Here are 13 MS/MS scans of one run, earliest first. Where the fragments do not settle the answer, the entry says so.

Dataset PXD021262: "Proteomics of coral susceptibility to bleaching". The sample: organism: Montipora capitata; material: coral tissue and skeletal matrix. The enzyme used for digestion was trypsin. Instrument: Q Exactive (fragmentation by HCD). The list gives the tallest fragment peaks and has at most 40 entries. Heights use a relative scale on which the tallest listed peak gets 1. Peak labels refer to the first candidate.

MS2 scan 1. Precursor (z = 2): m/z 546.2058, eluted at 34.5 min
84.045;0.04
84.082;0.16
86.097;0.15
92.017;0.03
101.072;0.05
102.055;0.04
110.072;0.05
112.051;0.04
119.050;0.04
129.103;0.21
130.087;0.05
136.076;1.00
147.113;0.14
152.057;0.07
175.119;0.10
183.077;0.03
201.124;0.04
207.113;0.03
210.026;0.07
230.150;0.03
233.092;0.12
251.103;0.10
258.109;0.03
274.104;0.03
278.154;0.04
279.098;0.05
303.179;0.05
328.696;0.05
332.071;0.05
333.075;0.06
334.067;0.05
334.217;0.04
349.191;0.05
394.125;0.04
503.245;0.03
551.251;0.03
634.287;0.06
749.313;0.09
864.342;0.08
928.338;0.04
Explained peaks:
147.11,y1 +K
551.25,y5
928.34,y8 +DDM[Oxidation]
279.10,b2 +YD
394.13,b3 +D
129.10,y1-H2O
130.09,y1-NH3
230.15,y2-CH4SO
634.29,y6-CH4SO
749.31,y7-CH4SO
864.34,y8-CH4SO
251.10,a2
258.11,ADA internal
84.08,imm. K-NH3
136.08,imm. Y
Candidates, best first:
* YDDM[Oxidation]ADAM[Oxidation]K, probability 0.99

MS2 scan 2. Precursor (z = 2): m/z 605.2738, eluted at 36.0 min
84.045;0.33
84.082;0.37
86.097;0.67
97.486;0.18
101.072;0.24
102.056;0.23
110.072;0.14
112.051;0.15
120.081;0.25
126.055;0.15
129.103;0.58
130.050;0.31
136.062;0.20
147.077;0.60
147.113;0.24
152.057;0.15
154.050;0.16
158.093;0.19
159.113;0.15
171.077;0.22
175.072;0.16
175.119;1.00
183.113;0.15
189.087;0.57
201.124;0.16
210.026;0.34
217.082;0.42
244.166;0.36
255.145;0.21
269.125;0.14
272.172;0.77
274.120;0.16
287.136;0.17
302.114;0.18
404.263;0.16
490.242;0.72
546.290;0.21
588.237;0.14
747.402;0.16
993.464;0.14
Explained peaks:
147.11,y1 +K
244.17,y2 +P
546.29,y5 +TSN
993.46,y9
217.08,b2 +SE
129.10,y1-H2O
189.09,a2
84.05,imm. E-H2O
84.08,imm. K-NH3
101.07,imm. Q
102.06,imm. E
120.08,imm. F
Candidates, best first:
* SEGDFQTSNPK, probability 0.90

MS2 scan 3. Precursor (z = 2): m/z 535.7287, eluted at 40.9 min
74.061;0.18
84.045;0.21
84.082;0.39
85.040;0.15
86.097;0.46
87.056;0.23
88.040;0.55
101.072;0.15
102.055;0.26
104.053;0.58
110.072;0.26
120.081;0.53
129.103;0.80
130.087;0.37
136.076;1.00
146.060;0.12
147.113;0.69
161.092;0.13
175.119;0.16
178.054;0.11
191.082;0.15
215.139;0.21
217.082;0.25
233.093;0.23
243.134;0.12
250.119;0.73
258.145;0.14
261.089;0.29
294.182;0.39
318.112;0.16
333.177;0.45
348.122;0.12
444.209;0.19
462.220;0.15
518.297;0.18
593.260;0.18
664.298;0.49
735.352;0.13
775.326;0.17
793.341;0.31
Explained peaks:
147.11,y1 +K
333.18,y3 +GE
462.22,y4 +E
593.26,y5 +M
664.30,y6 +A
793.34,y7 +E
129.10,y1-H2O
130.09,y1-NH3
258.15,y2-H2O
444.21,y4-H2O
775.33,y7-H2O
261.09,b2-NH3
87.06,a1
250.12,a2
318.11,MEG internal
84.05,imm. E-H2O
84.08,imm. K-NH3
102.06,imm. E
104.05,imm. M
136.08,imm. Y
Candidates, best first:
* NYEAMEGEK, probability 0.99

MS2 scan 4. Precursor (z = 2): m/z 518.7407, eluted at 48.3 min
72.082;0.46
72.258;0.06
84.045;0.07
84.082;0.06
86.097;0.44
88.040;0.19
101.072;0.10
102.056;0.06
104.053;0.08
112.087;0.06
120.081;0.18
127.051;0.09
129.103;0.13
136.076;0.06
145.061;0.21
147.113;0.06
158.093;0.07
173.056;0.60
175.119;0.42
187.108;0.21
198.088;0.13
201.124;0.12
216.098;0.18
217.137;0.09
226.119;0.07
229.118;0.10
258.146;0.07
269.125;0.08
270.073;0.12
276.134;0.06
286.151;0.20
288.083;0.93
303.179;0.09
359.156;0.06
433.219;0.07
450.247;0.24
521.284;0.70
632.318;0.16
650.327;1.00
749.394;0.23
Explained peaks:
175.12,y1 +R
303.18,y2 +Q
450.25,y3 +F
521.28,y4 +A
650.33,y5 +E
749.39,y6 +V
173.06,b2 +DG
288.08,b3 +D
158.09,y1-NH3
286.15,y2-NH3
433.22,y3-NH3
632.32,y5-H2O
270.07,b3-H2O
88.04,a1
145.06,a2
201.12,VE-CO internal
229.12,VE internal
276.13,FQ internal
72.08,imm. V
84.05,imm. E-H2O
101.07,imm. Q
102.06,imm. E
112.09,imm. R-NH3
120.08,imm. F
Candidates, best first:
* DGDVEAFQR, probability 0.99

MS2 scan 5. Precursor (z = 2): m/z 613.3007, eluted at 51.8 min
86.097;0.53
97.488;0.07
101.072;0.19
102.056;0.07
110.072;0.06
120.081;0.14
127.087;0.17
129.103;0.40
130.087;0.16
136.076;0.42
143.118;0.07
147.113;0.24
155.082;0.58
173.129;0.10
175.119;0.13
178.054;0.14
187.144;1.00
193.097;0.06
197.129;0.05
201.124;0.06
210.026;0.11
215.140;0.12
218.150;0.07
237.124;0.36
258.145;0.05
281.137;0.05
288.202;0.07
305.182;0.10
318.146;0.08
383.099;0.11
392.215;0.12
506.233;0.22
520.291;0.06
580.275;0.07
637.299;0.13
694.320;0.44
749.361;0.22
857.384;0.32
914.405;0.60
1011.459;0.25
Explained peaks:
147.11,y1 +K
218.15,y2 +A
305.18,y3 +S
392.22,y4 +S
580.28,y6 +GM
637.30,y7 +G
694.32,y8 +G
857.38,y9 +Y
914.41,y10 +G
1011.46,y11 +P
506.23,y11(2+)
215.14,b2 +TI
129.10,y1-H2O
130.09,y1-NH3
201.12,y2-NH3
197.13,b2-H2O
187.14,a2
127.09,PG-CO internal
155.08,PG internal
318.15,PGY internal
86.10,imm. L/I
136.08,imm. Y
Candidates, best first:
* TIPGYGGGMSSAK, probability 0.99

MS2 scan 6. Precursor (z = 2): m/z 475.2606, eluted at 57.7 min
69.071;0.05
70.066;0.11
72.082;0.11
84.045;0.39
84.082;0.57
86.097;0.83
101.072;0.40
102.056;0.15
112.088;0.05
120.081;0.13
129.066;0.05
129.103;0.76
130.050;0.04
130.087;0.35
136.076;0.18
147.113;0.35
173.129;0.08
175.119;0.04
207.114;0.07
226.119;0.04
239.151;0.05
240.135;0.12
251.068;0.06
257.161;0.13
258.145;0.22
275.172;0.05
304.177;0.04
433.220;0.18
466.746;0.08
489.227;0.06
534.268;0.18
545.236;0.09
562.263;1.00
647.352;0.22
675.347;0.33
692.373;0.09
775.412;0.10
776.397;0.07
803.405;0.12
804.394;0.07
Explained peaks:
147.11,y1 +K
275.17,y2 +Q
304.18,b2 +RF
433.22,b3 +E
562.26,b4 +E
675.35,b5 +L
803.41,b6 +Q
129.10,y1-H2O
130.09,y1-NH3
257.16,y2-H2O
258.15,y2-NH3
545.24,b4-NH3
534.27,a4
647.35,a5
775.41,a6
466.75,precursor-NH3(2+)
84.05,imm. E-H2O
84.08,imm. K-NH3
86.10,imm. L/I
101.07,imm. Q
102.06,imm. E
112.09,imm. R-NH3
120.08,imm. F
Candidates, best first:
* RFEELQK, probability 0.80
* other, probability 0.20

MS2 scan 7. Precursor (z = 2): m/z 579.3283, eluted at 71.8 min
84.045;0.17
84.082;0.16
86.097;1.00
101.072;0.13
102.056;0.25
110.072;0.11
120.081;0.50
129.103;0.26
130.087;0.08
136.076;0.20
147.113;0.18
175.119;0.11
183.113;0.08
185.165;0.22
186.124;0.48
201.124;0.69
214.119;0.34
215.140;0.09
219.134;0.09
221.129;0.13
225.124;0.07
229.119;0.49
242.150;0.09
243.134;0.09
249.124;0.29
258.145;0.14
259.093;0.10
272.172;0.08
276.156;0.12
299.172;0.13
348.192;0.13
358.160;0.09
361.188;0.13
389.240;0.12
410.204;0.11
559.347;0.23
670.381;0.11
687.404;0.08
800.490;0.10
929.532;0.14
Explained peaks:
147.11,y1 +K
276.16,y2 +E
389.24,y3 +L
559.35,y5 +GL
687.40,y6 +Q
800.49,y7 +L
929.53,y8 +E
229.12,b2 +VE
358.16,b3 +E
129.10,y1-H2O
130.09,y1-NH3
258.15,y2-H2O
670.38,y6-NH3
201.12,a2
215.14,EL-CO internal
225.12,EL-H2O internal
242.15,LQ internal
243.13,EL internal
259.09,EE internal
299.17,LQG internal
84.05,imm. E-H2O
84.08,imm. K-NH3
86.10,imm. L/I
101.07,imm. Q
102.06,imm. E
Candidates, best first:
* VEELQGLLEK, probability 0.99

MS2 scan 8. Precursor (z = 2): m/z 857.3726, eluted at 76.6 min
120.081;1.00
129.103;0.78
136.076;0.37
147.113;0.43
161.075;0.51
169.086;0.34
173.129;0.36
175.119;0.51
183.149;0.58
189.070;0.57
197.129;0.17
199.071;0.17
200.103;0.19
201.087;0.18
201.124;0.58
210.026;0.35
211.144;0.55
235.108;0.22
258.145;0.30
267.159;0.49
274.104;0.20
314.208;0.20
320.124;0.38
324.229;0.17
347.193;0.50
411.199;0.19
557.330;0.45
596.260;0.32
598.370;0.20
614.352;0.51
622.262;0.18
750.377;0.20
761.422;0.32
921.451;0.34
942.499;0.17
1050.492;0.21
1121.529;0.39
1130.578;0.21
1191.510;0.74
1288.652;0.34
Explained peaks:
147.11,y1 +K
347.19,y3 +AE
557.33,y5 +PI
614.35,y6 +G
761.42,y7 +F
921.45,y8 +C[Carbamidomethyl]
1050.49,y9 +E
1121.53,y10 +A
189.07,b2 +GM
129.10,y1-H2O
258.15,y2-H2O
161.08,a2
274.10,ESG internal
120.08,imm. F
Candidates, best first:
* GMESGMAEC[Carbamidomethyl]FGPIAEK, probability 0.99

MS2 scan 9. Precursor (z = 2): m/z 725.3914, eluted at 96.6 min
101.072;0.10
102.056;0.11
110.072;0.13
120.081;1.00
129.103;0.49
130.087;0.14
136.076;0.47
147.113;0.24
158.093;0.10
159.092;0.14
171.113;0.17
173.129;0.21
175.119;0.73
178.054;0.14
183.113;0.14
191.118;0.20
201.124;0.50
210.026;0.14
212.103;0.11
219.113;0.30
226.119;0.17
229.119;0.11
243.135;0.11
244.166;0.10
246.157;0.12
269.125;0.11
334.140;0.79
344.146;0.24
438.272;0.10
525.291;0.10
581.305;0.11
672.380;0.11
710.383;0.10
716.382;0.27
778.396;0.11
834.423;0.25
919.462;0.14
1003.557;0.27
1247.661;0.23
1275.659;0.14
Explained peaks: no ion series assigned
Candidates, best first: none found

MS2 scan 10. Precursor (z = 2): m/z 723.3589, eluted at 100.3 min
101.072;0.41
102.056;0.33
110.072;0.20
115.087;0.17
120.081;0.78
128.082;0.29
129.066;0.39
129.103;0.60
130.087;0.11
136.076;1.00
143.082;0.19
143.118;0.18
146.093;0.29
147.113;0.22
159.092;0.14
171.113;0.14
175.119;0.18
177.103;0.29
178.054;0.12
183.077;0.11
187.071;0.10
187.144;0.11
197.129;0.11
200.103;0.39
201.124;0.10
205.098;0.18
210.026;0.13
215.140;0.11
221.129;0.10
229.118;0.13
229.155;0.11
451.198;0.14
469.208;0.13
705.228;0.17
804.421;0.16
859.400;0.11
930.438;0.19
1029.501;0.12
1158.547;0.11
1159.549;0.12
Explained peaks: no ion series assigned
Candidates, best first: unassigned

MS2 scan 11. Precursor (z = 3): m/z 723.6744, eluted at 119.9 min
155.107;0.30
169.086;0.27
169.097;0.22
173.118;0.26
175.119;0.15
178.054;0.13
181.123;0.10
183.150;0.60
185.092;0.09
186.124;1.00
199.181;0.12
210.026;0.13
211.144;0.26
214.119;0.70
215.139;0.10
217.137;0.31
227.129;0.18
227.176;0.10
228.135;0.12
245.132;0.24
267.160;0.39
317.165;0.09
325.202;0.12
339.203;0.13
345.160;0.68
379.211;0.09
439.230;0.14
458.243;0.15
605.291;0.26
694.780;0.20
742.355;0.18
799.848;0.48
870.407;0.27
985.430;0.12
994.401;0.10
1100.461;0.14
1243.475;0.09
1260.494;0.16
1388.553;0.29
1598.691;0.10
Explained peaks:
605.29,y5
742.36,y6 +H
870.41,y8 +GA
985.43,y9 +D
1100.46,y10 +D
1260.49,y11 +C[Carbamidomethyl]
1388.55,y13 +GA
694.78,y13(2+)
214.12,b2 +NV
1243.48,y11-NH3
186.12,a2
Candidates, best first:
* NVILLPMGAC[Carbamidomethyl]DDGAHSQNEK, probability 0.90

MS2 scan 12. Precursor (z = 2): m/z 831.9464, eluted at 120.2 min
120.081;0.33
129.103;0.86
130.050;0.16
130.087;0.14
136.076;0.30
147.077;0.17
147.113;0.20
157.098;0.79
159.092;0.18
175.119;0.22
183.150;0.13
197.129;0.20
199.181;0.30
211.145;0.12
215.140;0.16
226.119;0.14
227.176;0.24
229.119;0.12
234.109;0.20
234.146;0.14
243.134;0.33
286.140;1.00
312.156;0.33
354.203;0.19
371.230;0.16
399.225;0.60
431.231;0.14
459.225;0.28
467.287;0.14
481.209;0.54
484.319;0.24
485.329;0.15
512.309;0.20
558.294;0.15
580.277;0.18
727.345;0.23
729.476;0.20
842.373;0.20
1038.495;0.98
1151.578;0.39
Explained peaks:
147.11,y1 +K
234.15,y2 +S
481.21,y4 +C[Carbamidomethyl]S
580.28,y5 +V
727.35,y6 +F
842.37,y7 +D
1038.50,y9 +PV
1151.58,y10 +L
157.10,b2 +GV
286.14,b3 +E
399.23,b4 +L
512.31,b5 +I
130.09,y1-NH3
129.10,a2
371.23,a4
183.15,LP-CO internal
197.13,PV internal
199.18,LI-CO internal
211.15,LP internal
215.14,EL-CO internal
227.18,LI internal
229.12,VE internal
243.13,EL internal
312.16,PVD internal
459.23,PVDF internal
558.29,PVDFV internal
120.08,imm. F
Candidates, best first:
* GVELILPVDFVC[Carbamidomethyl]SSK, probability 0.99

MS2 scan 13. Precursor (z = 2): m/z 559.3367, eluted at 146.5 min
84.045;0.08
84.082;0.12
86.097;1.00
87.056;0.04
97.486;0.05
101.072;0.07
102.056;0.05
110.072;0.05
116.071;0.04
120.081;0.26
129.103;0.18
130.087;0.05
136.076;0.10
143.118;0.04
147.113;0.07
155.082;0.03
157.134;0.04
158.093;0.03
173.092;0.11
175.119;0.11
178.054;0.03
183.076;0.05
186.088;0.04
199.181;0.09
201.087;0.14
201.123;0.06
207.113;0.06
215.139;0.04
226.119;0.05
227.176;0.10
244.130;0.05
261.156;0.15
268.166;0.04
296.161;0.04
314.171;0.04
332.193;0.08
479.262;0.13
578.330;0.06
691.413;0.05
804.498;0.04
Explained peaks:
147.11,y1 +K
261.16,y2 +N
332.19,y3 +A
479.26,y4 +F
578.33,y5 +V
691.41,y6 +L
804.50,y7 +L
201.09,b2 +EA
314.17,b3 +L
129.10,y1-H2O
130.09,y1-NH3
244.13,y2-NH3
183.08,b2-H2O
296.16,b3-H2O
102.06,a1
173.09,a2
158.09,AN-CO internal
186.09,AN internal
199.18,LL-CO internal
227.18,LL internal
84.05,imm. E-H2O
84.08,imm. K-NH3
86.10,imm. L/I
87.06,imm. N
120.08,imm. F
Candidates, best first:
* EALLLVFANK, probability 0.99